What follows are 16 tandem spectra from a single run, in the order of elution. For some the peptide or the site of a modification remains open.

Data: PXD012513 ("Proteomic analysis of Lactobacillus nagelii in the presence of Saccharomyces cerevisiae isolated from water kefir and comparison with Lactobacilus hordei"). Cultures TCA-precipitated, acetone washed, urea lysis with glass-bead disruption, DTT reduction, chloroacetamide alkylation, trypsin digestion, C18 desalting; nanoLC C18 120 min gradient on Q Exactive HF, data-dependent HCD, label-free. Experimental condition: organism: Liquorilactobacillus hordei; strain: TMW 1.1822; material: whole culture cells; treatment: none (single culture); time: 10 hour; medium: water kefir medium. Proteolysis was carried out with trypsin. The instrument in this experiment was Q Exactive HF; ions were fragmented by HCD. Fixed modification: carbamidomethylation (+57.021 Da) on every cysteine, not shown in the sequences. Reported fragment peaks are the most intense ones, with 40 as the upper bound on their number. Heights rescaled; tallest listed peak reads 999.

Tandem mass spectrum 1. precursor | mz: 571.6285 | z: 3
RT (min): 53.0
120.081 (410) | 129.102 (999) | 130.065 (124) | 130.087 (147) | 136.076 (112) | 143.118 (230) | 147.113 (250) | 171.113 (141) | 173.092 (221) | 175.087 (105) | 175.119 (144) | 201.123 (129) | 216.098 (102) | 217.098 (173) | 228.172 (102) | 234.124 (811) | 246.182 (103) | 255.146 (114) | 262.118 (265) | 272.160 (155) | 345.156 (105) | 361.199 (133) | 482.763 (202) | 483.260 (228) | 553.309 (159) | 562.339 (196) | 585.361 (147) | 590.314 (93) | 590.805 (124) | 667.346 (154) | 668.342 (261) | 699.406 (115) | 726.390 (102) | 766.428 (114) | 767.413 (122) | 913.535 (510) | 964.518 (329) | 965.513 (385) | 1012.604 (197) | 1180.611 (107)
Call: NFTAVTN(deam)PTVNSYKR
Reliability: 50%
Also possible: NFTAVTNPTVN(deam)SYKR - 25%; NFTAVTNPTVNSYKR via the M+1 peak - 15%
Either deamidation, or the instrument picked a heavier isotope.
Organism: Liquorilactobacillus hordei
Assigned peaks (first sequence):
y1: 175.12
y4: 553.31
y5: 667.35
y6: 766.43
y8: 964.52
y8²⁺: 482.76
y10: 1180.61
y10²⁺: 590.81
y13²⁺: 726.39
b2: 262.12
b3-H2O: 345.16
a2: 234.12
internal TAV: 272.16
immonium F: 120.08
immonium Y: 136.08
y8²⁺ 13C: 483.26
y8 13C: 965.51

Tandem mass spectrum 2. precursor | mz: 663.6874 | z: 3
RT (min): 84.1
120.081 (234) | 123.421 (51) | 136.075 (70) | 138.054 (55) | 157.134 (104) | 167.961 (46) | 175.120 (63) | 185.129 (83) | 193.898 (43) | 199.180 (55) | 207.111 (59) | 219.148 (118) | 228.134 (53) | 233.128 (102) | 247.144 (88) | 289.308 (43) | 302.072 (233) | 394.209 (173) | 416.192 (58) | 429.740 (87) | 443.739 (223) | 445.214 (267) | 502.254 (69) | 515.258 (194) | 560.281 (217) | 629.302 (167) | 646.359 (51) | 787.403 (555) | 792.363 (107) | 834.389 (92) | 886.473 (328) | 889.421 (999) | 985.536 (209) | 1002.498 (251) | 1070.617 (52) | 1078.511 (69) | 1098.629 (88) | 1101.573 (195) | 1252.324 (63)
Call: RSSAGTINVVLPYYGYAR via the M+2 peak
Reliability: 90%
Organism: Liquorilactobacillus hordei
Assigned peaks:
y1: 175.12
y5: 629.30
y6: 792.36
y7: 889.42
y7²⁺: 445.21
y8: 1002.50
y9: 1101.57
b6: 560.28
b8: 787.40
b8²⁺: 394.21
b9: 886.47
b9²⁺: 443.74
b10: 985.54
b11: 1098.63
internal IN: 228.13
immonium Y: 136.08

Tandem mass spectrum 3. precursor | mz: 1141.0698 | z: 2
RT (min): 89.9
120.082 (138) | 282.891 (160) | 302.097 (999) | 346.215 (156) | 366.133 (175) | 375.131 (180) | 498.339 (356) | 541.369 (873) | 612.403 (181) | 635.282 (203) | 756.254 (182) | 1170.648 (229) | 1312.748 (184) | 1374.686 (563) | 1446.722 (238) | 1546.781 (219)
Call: GADMIFVTAGM(ox)GGGTGTGAAPIIAK via the M+1 peak
Reliability: 90%
Assigned peaks:
y5: 541.37
y6: 612.40
y14: 1170.65
y16: 1374.69
y18: 1546.78
b4: 375.13
b6: 635.28
immonium F: 120.08

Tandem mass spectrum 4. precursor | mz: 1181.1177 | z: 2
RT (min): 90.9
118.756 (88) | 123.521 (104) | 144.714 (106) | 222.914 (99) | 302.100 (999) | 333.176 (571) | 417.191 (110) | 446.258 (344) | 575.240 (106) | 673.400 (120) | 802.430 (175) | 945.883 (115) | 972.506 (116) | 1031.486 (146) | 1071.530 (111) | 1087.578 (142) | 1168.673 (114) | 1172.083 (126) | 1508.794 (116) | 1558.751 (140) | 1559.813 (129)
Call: ISTDKGTVNDEIIEATQVIGEK via the M+1 peak
Reliability: 90%
Organism: Liquorilactobacillus hordei
Assigned peaks:
y3: 333.18
y4: 446.26
y6: 673.40
y10: 1087.58
y14: 1558.75
y18²⁺: 972.51
b4: 417.19
b8: 802.43
b10: 1031.49
y20-H2O²⁺: 1071.53
p-NH3²⁺: 1172.08

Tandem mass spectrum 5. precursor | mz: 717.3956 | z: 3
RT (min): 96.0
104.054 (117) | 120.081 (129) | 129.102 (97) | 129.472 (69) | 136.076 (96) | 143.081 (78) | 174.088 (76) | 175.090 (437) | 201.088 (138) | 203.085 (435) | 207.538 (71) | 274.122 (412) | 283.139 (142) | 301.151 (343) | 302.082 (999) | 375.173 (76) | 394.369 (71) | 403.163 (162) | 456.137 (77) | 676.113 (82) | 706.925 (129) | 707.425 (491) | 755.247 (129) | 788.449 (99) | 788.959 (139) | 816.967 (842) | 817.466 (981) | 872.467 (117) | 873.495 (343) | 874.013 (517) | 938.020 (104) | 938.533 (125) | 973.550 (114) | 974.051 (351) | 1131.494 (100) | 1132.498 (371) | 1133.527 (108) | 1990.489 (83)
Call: MAAEIGYPVLVRPSYVLGGR via the M+2 peak
Reliability: 90%
Organism: Liquorilactobacillus hordei
Assigned peaks:
y13²⁺: 706.93
y14²⁺: 788.45
y15²⁺: 816.97
y16²⁺: 873.50
y17²⁺: 938.02
y18²⁺: 973.55
b2: 203.09
b3: 274.12
b4: 403.16
a2: 175.09
immonium M: 104.05
immonium Y: 136.08
y13²⁺ 13C: 707.43
y15²⁺ 13C: 817.47
y18²⁺ 13C: 974.05

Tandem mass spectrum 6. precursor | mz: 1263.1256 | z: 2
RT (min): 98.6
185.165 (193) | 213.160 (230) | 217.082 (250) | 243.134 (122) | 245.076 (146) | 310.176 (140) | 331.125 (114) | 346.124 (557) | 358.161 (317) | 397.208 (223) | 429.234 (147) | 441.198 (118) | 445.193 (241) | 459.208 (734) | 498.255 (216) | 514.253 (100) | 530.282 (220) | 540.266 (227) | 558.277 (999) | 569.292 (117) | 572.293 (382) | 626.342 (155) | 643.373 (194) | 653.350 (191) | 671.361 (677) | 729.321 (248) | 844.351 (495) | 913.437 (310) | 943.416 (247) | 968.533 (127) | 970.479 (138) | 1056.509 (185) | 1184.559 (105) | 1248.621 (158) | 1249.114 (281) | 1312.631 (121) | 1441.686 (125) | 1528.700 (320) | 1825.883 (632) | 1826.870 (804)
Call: TNDIAGDGTTTATVLTQAIVTEGM(ox)K via the M+1 peak
Reliability: 20%
Also possible: TN(deam)DIAGDGTTTATVLTQAIVTEGM(ox)K - 5%
Either deamidation, or the instrument picked a heavier isotope.
Assigned peaks (first sequence):
y12²⁺: 653.35
b3: 331.13

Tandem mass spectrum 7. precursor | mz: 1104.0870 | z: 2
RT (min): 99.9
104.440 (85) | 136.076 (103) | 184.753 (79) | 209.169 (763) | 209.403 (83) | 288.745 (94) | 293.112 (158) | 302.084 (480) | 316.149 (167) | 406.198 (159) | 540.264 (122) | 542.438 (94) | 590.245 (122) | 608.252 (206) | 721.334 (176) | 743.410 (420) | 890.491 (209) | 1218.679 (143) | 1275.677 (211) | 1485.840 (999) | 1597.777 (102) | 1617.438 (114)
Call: DSLYELPLGGTAVGTGLNTTVK via the M+1 peak
Reliability: 90%
Organism: Liquorilactobacillus hordei
Assigned peaks:
y9: 890.49
y13: 1218.68
y14: 1275.68
y16: 1485.84
y16²⁺: 743.41
b3: 316.15
b5: 608.25
b6: 721.33
b5-H2O: 590.25
internal YE: 293.11
internal LYE: 406.20
immonium Y: 136.08

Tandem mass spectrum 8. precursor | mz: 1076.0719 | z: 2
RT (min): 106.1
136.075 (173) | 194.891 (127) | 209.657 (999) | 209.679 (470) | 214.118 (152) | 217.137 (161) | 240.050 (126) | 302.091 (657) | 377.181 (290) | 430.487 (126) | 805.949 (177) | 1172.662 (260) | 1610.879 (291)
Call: AAAYYPGNGLPILFSGPTGVGK via the M+1 peak
Reliability: 60%
Assigned peaks:
y12: 1172.66
y17: 1610.88
y17²⁺: 805.95
b3: 214.12
b4: 377.18
immonium Y: 136.08

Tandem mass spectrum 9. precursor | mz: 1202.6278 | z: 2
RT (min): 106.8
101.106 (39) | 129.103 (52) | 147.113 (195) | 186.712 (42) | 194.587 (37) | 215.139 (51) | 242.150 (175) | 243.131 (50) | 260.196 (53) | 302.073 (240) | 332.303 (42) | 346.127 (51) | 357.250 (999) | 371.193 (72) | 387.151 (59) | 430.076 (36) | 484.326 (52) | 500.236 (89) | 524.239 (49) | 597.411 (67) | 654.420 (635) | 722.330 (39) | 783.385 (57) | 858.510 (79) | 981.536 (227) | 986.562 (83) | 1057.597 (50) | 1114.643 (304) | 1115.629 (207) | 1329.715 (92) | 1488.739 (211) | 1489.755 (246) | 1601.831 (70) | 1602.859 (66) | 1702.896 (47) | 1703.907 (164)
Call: LQEESLTLCDVGAGAGFPSIPLK via the M+2 peak
Reliability: 90%
Organism: Liquorilactobacillus hordei
Assigned peaks:
y1: 147.11
y2: 260.20
y3: 357.25
y6: 654.42
y8: 858.51
y10: 986.56
y11: 1057.60
y15: 1488.74
y16: 1601.83
y17: 1702.90
b2: 242.15
b3: 371.19
b4: 500.24
y1-H2O: 129.10
b7-H2O: 783.39
internal LT: 215.14
internal EES: 346.13
internal QEE: 387.15
immonium K: 101.11
y15 13C: 1489.76
y17 13C: 1703.91

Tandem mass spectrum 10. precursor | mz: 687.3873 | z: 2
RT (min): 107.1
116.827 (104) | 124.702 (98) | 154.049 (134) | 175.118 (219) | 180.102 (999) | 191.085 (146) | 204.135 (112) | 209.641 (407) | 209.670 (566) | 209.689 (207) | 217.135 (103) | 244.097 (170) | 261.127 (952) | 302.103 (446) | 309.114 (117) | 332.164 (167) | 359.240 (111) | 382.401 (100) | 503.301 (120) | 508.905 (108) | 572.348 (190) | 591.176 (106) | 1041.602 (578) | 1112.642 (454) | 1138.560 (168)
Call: LM(ox)APTGIGILWGK via the M+1 peak
Reliability: 80%
Assigned peaks:
y2: 204.14
y4: 503.30
y10: 1041.60
y11: 1112.64
b2: 261.13
b3: 332.16

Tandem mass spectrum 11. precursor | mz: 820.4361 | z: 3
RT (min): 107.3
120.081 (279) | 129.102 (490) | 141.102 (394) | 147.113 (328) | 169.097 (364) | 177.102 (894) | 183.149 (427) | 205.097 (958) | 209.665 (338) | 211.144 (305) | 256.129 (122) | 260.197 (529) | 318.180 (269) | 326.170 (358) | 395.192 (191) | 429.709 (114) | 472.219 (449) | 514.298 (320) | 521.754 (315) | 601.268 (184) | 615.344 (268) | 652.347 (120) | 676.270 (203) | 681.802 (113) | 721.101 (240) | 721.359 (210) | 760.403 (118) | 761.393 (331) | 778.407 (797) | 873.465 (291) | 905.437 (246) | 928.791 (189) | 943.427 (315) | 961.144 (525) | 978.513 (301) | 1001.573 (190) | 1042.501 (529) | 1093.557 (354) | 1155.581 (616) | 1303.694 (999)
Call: ARADDM(ox)PIGVLPIDSIYTPIER via the M+1 peak
Reliability: 90%
Organism: Liquorilactobacillus hordei
Assigned peaks:
y4: 514.30
y5: 615.34
y6: 778.41
y8: 978.51
y9: 1093.56
y11: 1303.69
y11²⁺: 652.35
b6: 676.27
b9: 943.43
b9²⁺: 472.22
b10: 1042.50
b10²⁺: 521.75
b11: 1155.58
y6-H2O: 760.40
internal PI-CO: 183.15
internal PI: 211.14
internal PID: 326.17

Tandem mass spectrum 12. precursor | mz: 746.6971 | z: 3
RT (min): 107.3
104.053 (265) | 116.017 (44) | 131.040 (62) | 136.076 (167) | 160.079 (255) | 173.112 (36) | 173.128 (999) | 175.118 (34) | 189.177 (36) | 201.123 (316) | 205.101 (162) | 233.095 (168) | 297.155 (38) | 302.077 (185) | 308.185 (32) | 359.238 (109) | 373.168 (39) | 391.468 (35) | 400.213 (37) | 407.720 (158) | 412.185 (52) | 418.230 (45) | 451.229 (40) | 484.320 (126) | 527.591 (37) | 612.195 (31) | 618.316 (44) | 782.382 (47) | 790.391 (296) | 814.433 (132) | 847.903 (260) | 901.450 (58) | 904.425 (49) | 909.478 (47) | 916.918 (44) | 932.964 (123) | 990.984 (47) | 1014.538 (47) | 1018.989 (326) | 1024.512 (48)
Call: SLGN(deam)GIDPMDVIDKYGSDALR via the M+1 peak
Reliability: 90%
Organism: Liquorilactobacillus hordei
Assigned peaks:
y1: 175.12
y3: 359.24
y6: 618.32
y8: 909.48
y9: 1024.51
y14²⁺: 790.39
y15²⁺: 847.90
y17²⁺: 932.96
y19²⁺: 1018.99
b2: 201.12
b4: 373.17
b5-H2O: 412.19
a2: 173.13
immonium M: 104.05
immonium Y: 136.08

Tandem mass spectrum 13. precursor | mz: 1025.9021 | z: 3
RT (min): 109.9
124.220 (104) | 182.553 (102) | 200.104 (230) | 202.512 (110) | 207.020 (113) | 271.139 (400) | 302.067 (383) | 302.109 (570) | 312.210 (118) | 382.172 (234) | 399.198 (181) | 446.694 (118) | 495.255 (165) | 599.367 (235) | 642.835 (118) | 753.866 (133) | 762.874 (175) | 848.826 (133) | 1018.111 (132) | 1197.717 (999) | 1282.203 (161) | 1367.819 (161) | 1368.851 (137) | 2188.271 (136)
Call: QAAQLDQEGVAANNILAGIPLGIKDNIVTK via the M+1 peak
Reliability: 60%
Assigned peaks:
y11: 1197.72
y11²⁺: 599.37
y13: 1367.82
y25²⁺: 1282.20
b2: 200.10
b3: 271.14
b4: 399.20
b4-NH3: 382.17
b5-NH3: 495.26

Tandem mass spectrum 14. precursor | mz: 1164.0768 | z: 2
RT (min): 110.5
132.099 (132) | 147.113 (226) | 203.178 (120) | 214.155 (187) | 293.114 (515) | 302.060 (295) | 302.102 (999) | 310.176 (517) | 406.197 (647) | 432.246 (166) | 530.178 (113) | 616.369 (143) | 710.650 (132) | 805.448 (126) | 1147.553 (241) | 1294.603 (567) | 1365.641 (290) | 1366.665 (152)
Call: EYLLGGSLQAFTDEGELADVAK via the M+1 peak
Reliability: 90%
Organism: Liquorilactobacillus hordei
Assigned peaks:
y1: 147.11
y4: 432.25
y6: 616.37
y11: 1147.55
y13: 1365.64
b2: 293.11
b3: 406.20

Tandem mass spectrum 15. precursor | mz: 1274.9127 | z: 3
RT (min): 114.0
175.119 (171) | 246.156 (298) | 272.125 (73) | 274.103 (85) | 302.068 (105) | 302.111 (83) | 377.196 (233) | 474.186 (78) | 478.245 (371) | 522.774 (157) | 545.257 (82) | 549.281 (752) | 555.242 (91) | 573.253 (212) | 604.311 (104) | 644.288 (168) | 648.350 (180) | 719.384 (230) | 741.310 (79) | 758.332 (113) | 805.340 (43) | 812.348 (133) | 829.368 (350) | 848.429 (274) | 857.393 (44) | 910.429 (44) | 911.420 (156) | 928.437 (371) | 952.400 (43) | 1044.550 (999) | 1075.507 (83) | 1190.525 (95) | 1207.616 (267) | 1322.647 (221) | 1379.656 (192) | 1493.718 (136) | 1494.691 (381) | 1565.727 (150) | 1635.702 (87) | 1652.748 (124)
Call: AEASDVANAVFDGTDATM(ox)LSGESAN(deam)GDYPVEAVATMAR via the M+2 peak
Reliability: 90%
Organism: Liquorilactobacillus hordei
Assigned peaks:
y1: 175.12
y2: 246.16
y3: 377.20
y4: 478.25
y5: 549.28
y6: 648.35
y7: 719.38
y8: 848.43
y10: 1044.55
y10²⁺: 522.77
y11: 1207.62
y11²⁺: 604.31
y12: 1322.65
y13: 1379.66
y14: 1494.69
y15: 1565.73
y16: 1652.75
b3: 272.13
b5: 474.19
b6: 573.25
b7: 644.29
b8: 758.33
b9: 829.37
b10: 928.44
b11: 1075.51
b12: 1190.53
b17: 1635.70
b6-H2O: 555.24
b8-NH3: 741.31
b9-NH3: 812.35
b10-H2O: 910.43
a6: 545.26
internal ASD: 274.10

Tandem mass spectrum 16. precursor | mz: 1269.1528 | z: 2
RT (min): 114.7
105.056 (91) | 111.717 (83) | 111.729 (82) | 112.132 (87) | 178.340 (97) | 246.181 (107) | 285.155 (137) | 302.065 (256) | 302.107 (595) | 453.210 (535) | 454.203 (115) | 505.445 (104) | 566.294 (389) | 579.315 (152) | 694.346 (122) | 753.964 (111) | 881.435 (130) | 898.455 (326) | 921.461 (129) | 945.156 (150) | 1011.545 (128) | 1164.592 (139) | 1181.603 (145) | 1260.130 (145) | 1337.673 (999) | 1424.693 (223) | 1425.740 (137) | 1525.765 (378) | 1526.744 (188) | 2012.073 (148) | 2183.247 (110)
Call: QGVQGISDLITSPGYVNLDFADVK via the M+1 peak
Reliability: 90%
Assigned peaks:
y2: 246.18
y5: 579.32
y6: 694.35
y8: 921.46
y12: 1337.67
y13: 1424.69
y14: 1525.77
b3: 285.16
b9: 898.46
b10: 1011.55
b5-NH3: 453.21
b6-NH3: 566.29
b9-NH3: 881.44
b12-H2O: 1181.60
p-NH3²⁺: 1260.13